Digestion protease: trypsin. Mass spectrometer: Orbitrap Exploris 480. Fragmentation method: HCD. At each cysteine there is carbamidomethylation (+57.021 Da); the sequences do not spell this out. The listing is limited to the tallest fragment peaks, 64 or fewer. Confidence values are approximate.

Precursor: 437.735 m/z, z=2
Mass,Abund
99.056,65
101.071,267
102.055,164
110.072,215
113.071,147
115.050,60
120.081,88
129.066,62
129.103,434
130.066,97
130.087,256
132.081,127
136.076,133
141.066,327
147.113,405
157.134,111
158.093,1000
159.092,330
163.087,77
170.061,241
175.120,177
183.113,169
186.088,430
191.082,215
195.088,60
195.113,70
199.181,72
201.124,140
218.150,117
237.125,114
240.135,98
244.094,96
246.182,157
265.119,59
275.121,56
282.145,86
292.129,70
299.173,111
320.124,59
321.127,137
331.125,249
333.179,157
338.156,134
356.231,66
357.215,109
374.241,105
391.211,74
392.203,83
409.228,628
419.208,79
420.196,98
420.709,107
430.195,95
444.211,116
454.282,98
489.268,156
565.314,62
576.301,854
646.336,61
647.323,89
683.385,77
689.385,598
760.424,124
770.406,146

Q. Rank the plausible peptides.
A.
  NALSDQVK (prob. 0.99)

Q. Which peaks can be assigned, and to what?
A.
immonium Q: 101.071
y(1)-H2O: 129.103
y(1)-NH3: 130.087
y(1): 147.113
a(2): 158.093
b(2): 186.088
y(2): 246.182
b(3)-NH3: 282.145
b(3): 299.173
internal-SDQ: 331.125
y(3)-H2O: 356.231
y(3)-NH3: 357.215
y(3): 374.241
internal-SDQV: 430.195
internal-LSDQ: 444.211
y(4): 489.268
y(5): 576.301
y(6): 689.385
y(7): 760.424

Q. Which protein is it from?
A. Protein SGT1 homolog (101742272, A0A8R2AQA2), residues 37 to 44.

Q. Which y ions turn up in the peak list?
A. y1, y2, y3, y4, y5, y6 and y7.

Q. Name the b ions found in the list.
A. b2 and b3.

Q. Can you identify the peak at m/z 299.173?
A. The peak at m/z 299.173 comes from b(3), that is, the first 3 residues (NAL), charge 1+.